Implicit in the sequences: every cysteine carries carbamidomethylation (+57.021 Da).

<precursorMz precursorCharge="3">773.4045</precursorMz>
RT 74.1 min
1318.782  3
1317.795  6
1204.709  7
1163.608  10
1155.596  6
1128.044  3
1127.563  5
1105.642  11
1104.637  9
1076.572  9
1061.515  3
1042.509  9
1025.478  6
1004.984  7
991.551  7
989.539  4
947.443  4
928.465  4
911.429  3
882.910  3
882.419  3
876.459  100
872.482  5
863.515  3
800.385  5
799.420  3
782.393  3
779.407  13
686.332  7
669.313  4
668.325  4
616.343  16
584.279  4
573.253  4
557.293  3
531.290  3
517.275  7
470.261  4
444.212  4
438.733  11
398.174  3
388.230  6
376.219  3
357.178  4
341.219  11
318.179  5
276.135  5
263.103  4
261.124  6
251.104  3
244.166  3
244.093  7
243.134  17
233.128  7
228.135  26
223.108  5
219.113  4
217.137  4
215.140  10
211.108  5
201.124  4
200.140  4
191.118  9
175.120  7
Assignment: LEINSELENLSSLPYVENVR, firm, 99%
Chemical formula: C101H164N26O36
Calculated monoisotopic mass: 2317.1802 Da
Mass error: +5.0 ppm
Share of listed intensity explained: 67%
Backbone bonds with an ion: 16 of 19
Observed mass: 2317.192 Da
Labelled peaks: [(175.120, "y1"), (200.140, "int(IN-CO)"), (201.124, "int(LS)"), (215.140, "a2"), (228.135, "int(IN)"), (233.128, "int(PY-CO)"), (243.134, "b2"), (244.093, "int(EN)"), (261.124, "int(PY)"), (357.178, "int(EIN)"), (388.230, "y3"), (438.733, "y7++"), (444.212, "int(EINS)"), (470.261, "b4"), (517.275, "y4"), (557.293, "b5"), (616.343, "y5"), (668.325, "b6-H2O"), (669.313, "b6-NH3"), (686.332, "b6"), (779.407, "y6"), (782.393, "b7-NH3"), (799.420, "b7"), (876.459, "y7"), (911.429, "b8-NH3"), (928.465, "b8"), (989.539, "y8"), (1025.478, "b9-NH3"), (1042.509, "b9"), (1076.572, "y9"), (1155.596, "b10"), (1163.608, "y10")]

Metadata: Proteins were proteolysed with trypsin. Method used for fragmentation: HCD.